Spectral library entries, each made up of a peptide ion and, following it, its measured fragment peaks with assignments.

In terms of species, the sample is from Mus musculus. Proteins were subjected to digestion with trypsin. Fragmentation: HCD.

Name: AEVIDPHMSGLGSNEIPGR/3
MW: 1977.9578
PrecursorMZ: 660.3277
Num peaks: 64
102.0555 201 immonium E
110.0717 260 immonium H
129.1025 67
135.1226 147
136.0759 68
153.1329 41
155.0815 199 int. PG
166.0612 123
173.0922 682 a2
175.1191 130 y1
185.1649 189 int. VI-CO
193.1083 39
201.0871 999 b2
201.1229 65 int. EV-CO
207.1242 72 int. PH-CO
213.0869 43 int. DP
213.1601 68 int. VI
221.1032 84
228.1340 51 int. GLG
229.1188 57 int. EV
235.1190 565 int. PH
244.0926 42 int. NE
249.0983 152
267.1087 153
269.1066 88 int. HM
272.1599 68 a3
300.1555 218 b3
305.5760 55
312.1680 86 y3-NH3
320.1355 108
327.2024 43
328.1862 46 int. VID
329.1931 704 y3
338.1458 117
366.1595 80 int. PHM
433.2198 58
442.2773 255 y4
451.2299 41
453.1911 44 int. PHMS
510.2141 45 int. PHMSG
571.3196 83 y5
623.2974 53 int. PHMSGL
677.8302 173 y13^2
682.8228 73
685.3641 88 y6
717.3519 67 y14-H2O^2
717.8510 89 y14-H2O^2+i
726.3570 335 y14^2
754.3340 42
757.4553 99
772.3948 46 y7
829.4166 213 y8
870.5394 79
882.3891 62
983.6199 60
995.4773 42
999.5226 107 y10
1054.5448 39
1054.6731 75
1055.5607 42
1086.5544 305 y11
1109.5227 64
1123.5203 47
1217.5950 276 y12
Estimated confidence: 0.99

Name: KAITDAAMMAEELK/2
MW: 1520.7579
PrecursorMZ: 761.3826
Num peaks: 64
101.1077 32 a1
102.0555 55 immonium E
104.0532 34 immonium M
110.0717 88
115.0868 32
120.0808 38
129.1025 419 y1-H2O
130.0865 59 y1-NH3
135.1226 70
136.0760 65
147.1129 111 y1
155.1176 37
173.1284 48
175.1190 90
182.1288 31 b2-H2O
183.1125 50 b2-NH3
183.1486 39
185.1283 68
186.0875 131
197.1288 54
197.1648 50
199.1083 54
200.1395 74 b2
201.1231 50
211.1437 37
213.0868 34
215.1383 41
227.1027 194
228.1344 113
260.1974 120 y2
284.1237 61
288.2031 383
293.1139 65
294.1442 41
295.2133 88 b3-H2O
301.1513 56
305.5727 87
313.2233 63 b3
327.2023 32
351.1660 59
371.2278 40 y3-H2O
384.1874 58
389.2383 31 y3
412.1831 342
490.1938 60
503.3009 34
529.2972 32 b5
559.2522 78
560.2371 56
577.2622 999
589.3193 53 y5
720.3573 36 y6
802.4120 33 b8
851.4000 46 y7
896.4727 35
922.4338 49 y8
974.5977 59
993.4680 96 y9
995.5493 34
1108.5001 66 y10
1209.5497 112 y11
1262.5732 31 b12
1322.6357 59 y12
1393.6614 42 y13
Estimated confidence: 0.99

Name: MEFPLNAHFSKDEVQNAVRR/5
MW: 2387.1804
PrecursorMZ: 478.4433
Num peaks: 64
102.0553 128 immonium E
104.0532 539 immonium M
110.0716 267 immonium H
120.0809 999 immonium F
129.1023 238
132.1019 149
135.1223 237
136.0755 95
143.0814 158
147.1128 85
152.0565 123
153.1326 83
157.1334 142
170.0633 85
173.0920 137
175.1188 189 y1
182.0811 91
183.1490 364 int. PL-CO
185.1285 120
188.0739 304
191.0846 96
197.1282 135
201.1230 120
211.1439 135 int. PL
213.0869 109
214.1548 104
215.1390 113
218.1495 90
231.1126 242
233.0951 427 a2
243.1338 85
249.1233 316
261.0900 370 b2
263.1385 107
295.1646 105
325.1869 118 int. PLN
406.2336 77
421.7505 141 y7^2
469.2984 545
486.2722 204 y8^2
491.7601 75
496.0137 362
496.2648 429
527.3551 209
528.3580 302
529.2780 270 y13^3
533.2821 86 int. PLNAH
543.7859 201 y9^2
552.9562 117 y14^3
585.2959 91
586.3369 122
590.9709 329 y15^3
607.8337 96 y10^2
608.8462 122
622.9910 77
628.6655 417 y16^3
651.3489 366 y11^2
661.0159 338 y17^3
712.3257 148
714.4594 164
724.8835 413 y12^2
793.4128 180 y13^2
828.9312 112 y14^2
885.9516 115 y15^2
Estimated confidence: 0.99